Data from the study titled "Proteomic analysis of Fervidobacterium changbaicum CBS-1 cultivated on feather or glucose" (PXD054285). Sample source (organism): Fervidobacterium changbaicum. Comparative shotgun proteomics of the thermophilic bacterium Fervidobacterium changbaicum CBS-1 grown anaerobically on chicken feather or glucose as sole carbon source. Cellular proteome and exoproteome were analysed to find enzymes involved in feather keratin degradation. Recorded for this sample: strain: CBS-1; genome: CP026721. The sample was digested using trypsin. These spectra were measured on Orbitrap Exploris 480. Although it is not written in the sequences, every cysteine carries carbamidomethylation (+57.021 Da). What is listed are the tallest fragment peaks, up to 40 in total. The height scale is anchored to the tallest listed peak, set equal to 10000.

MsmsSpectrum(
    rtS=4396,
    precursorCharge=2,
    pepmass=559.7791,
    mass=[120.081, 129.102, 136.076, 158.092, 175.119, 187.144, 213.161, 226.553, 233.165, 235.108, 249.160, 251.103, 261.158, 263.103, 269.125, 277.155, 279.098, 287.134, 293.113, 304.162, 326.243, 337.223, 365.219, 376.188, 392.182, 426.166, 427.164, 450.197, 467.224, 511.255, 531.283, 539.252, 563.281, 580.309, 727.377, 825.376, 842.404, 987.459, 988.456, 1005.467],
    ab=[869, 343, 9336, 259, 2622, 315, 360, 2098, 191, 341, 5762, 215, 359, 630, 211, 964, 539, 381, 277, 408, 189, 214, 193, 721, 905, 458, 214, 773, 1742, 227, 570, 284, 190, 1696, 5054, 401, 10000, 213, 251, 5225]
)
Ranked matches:
1. IYDFLYER (confident)
Formula: C54H75N11O15 | Theoretical neutral mass: 1117.5444 Da | Mass error: -0.7 ppm | Explained intensity: 92% | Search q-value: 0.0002 | Source protein: Ferritin (CBS1_02215, A0ABX5QQD8) | Residues: 56-63 | Precursor neutral mass: 1117.544 Da
Interpreted peaks:
120.08	F immonium
136.08	Y immonium
158.09	y1-NH3+
175.12	y1+
233.17	int FL-CO
235.11	int DF-CO
249.16	a2+
251.10	int YD-CO
261.16	int FL
263.10	int DF
277.16	b2+
279.10	int YD
287.13	y2-NH3+
293.11	int YE
304.16	y2+
376.19	int DFL
392.18	b3+
426.17	int YDF
450.20	y3-NH3+
467.22	y3+
511.26	a4+
539.25	b4+
563.28	y4-NH3+
580.31	y4+
727.38	y5+
825.38	y6-NH3+
842.40	y6+
987.46	y7-H2O+
988.46	y7-H2O+ isotope
1005.47	y7+